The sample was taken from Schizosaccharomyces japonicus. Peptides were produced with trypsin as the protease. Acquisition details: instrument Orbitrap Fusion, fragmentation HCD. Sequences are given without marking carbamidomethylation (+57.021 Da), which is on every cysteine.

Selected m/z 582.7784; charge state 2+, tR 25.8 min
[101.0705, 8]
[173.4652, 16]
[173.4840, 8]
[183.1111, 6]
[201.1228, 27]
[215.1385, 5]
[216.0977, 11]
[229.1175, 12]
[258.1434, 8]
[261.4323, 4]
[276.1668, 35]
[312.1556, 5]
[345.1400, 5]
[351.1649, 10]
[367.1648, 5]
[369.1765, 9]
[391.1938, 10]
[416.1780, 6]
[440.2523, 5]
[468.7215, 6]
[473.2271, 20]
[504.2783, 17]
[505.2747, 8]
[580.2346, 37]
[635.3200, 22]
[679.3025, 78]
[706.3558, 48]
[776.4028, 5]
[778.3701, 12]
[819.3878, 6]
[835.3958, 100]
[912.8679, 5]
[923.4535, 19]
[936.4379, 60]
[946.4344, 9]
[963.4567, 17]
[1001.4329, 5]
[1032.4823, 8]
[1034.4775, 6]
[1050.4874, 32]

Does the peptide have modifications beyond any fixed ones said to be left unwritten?
The answer is no.

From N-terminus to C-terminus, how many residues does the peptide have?
It contains 10 residues.

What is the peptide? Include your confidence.
  EVTGVVCNMR, 99%

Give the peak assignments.
y7 835.3958, y5 679.3025, y8 936.4379, y4 580.2346, a2 201.1228, y6 778.3701, b2 229.1175, b4-H2O 369.1765, int. VTG 258.1434, y8 2+ 468.7215, b3-H2O 312.1556
Likely also present: ISQEAMIDTR, charge 2, m/z 582.29; its peaks: y2 276.1668, y3 391.1938, y4 504.2783, y5 635.3200, y6 706.3558, y8 963.4567, y9 1050.4874